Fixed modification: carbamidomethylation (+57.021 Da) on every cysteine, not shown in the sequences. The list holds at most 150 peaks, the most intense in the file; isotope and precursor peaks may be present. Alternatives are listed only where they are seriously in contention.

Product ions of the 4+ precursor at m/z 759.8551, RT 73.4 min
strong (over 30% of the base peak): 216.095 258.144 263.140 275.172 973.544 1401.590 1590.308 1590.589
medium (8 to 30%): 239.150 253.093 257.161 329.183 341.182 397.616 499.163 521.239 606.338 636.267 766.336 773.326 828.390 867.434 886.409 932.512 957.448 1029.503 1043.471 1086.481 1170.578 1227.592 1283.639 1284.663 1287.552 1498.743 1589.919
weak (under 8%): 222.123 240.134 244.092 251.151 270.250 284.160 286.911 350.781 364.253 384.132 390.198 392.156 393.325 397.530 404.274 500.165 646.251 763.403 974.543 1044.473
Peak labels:
- y2, 275.172
- y3, 390.198
- y4, 521.239
- y5, 636.267
- y6, 773.326
- y7, 886.409
- y8, 957.448
- y9, 1086.481
- y12, 1401.590
- b2, 216.095
- b3, 329.183
- b9, 1043.471
- b11, 1227.592
- b14, 1498.743
- y2-H2O, 257.161
- y2-NH3, 258.144
- int(DQ), 244.092
- int(LH), 251.151
- int(HD), 253.093
- int(HDM), 384.132
- int(HDMD), 499.163
- int(HDMD) isotope, 500.165
- b9 isotope, 1044.473
Possible identities: {"SQLEAERDNLASALHDAEEALHDMDQK": "almost certain, 99%"}
Modifications: none
Chemical formula: C124H198N38O49S
Precursor mass error: +0.7 ppm
Explained intensity: 56%
Cleavages seen: 14 of 26
Measured neutral mass: 3035.391 Da

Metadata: Species: Schistosoma mansoni. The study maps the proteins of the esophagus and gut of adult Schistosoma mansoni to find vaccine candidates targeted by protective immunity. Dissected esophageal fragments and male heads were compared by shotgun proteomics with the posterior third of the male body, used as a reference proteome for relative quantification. Digested with trypsin.